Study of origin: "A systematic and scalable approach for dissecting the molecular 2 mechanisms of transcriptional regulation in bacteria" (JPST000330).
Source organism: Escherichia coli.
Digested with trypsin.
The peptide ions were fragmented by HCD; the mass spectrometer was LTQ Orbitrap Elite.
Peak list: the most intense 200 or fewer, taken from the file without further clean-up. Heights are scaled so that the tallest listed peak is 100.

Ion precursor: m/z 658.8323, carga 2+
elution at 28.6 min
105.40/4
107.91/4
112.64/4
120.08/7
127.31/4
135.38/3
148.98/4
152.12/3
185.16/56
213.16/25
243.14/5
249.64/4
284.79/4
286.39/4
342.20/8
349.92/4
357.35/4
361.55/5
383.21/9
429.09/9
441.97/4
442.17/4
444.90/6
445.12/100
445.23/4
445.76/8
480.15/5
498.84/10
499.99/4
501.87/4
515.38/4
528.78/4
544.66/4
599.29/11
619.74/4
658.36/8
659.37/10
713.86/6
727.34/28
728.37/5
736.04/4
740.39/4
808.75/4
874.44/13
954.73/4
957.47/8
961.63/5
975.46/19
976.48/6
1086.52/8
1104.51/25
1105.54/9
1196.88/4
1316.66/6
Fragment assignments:
y4 383.21
y6 +SE 599.29
y8 +GA 727.34
y10 +TF 975.46
y11 +E 1104.51
b2 +VI 213.16
b3 +E 342.20
y10-H2O 957.47
a2 185.16
prec 1316.66
imm. F 120.08
Best hit: VIETFGASEGGNK[Label:13C(6)15N(2)]
Chance of being right: 0.75
Other contenders: -